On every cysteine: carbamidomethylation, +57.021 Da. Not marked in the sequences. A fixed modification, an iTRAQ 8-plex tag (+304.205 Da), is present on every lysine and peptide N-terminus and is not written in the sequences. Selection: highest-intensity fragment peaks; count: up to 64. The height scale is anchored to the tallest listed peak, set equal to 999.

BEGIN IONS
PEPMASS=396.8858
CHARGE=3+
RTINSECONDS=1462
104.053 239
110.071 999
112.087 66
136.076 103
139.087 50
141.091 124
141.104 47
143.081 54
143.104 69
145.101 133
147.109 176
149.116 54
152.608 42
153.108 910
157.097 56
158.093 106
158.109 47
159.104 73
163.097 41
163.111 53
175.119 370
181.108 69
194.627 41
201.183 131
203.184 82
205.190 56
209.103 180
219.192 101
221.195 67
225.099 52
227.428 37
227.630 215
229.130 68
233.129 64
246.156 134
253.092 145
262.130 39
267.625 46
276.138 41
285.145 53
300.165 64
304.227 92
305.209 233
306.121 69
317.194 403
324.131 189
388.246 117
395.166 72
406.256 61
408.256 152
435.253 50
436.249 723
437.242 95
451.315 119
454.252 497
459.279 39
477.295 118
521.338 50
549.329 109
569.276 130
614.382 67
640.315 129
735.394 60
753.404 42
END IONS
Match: MLADHAAR
How sure: 0.99
Molecular formula: C43[13C]7H85N16[15N]O14S; Intensity explained: 59%; Cleavages seen: 7 of 7; Specificity: one end was not made by the enzyme
Labelled peaks: imm(M) at 104.053; imm(H) at 110.071; imm(R-NH3) at 112.087; int(AA) at 143.081; y(1)-NH3 at 158.093; y(1) at 175.119; int(HA-CO) at 181.108; int(HA) at 209.103; int(DH-CO) at 225.099; y(4)(2+) at 227.630; y(2)-NH3 at 229.130; y(2) at 246.156; int(DH) at 253.092; y(5)-H2O(2+) at 276.138; y(5)(2+) at 285.145; y(3)-NH3 at 300.165; y(3) at 317.194; int(ADH) at 324.131; int(ADHA) at 395.166; a(1) at 408.256; b(1) at 436.249; y(4) at 454.252; a(2) at 521.338; b(2) at 549.329; y(5) at 569.276; y(6) at 640.315; b(4) at 735.394; y(7) at 753.404

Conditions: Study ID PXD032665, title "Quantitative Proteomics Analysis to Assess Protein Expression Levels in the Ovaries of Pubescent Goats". The sample comes from Capra hircus. Sample conditions: strain: Anhui white goat; material: ovary; itraq mix: prepubertal and pubertal ovaries. Cleavage enzyme: trypsin. MS used: Q Exactive HF.